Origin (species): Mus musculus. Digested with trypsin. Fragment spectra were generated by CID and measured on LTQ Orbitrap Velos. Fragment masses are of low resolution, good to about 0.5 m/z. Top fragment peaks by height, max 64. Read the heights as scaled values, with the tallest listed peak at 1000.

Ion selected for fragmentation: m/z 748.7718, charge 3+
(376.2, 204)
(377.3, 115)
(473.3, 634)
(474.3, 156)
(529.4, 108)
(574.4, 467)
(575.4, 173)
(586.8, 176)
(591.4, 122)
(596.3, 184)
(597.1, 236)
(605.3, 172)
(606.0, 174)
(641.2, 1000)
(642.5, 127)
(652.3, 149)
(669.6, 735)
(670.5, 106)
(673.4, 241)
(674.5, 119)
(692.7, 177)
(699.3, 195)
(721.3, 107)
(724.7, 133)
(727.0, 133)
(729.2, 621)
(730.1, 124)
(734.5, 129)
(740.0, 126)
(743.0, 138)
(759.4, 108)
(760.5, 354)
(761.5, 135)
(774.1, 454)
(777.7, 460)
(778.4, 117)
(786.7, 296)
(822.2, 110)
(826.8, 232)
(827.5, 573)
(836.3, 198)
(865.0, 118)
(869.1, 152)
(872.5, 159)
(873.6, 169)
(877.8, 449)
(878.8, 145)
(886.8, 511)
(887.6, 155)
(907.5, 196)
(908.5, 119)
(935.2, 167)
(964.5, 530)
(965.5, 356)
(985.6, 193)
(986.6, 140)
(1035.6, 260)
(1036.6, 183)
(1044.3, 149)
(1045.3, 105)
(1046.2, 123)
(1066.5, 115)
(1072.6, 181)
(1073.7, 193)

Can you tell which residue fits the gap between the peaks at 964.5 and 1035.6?
That is a gap of 71.1, so it matches alanine (A) (residue mass 71.0).

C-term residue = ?
Lysine (K).

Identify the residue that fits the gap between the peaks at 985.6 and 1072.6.
The interval measures 87.0 and matches serine (S), residue mass 87.0.

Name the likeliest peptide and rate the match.
[+229.1629]-FPVWIISHAGFSVTPK[+229.1629]
Probability: 99%

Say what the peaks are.
- y1+, 376.2
- y2+, 473.3
- y3+, 574.4
- y3+ M+1, 575.4
- y9++, 586.8
- b8++, 605.3
- b9++, 641.2
- b10++, 669.6
- y4+, 673.4
- y4+ M+1, 674.5
- b4+, 759.4
- y5+, 760.5
- y5+ M+1, 761.5
- b12++, 786.7
- b5+, 872.5
- b14++, 886.8
- y6+, 907.5
- y6+ M+1, 908.5
- b15++, 935.2
- y7+, 964.5
- y7+ M+1, 965.5
- b6+, 985.6
- b6+ M+1, 986.6
- y8+, 1035.6
- y8+ M+1, 1036.6
- b7+, 1072.6

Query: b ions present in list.
b4, b5, b6, b7, b8, b9, b10, b12, b14 and b15.

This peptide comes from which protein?
Lipid droplet-associated hydrolase (Ldah, Q8BVA5), residues 75 to 90.

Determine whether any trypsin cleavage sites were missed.
None were missed.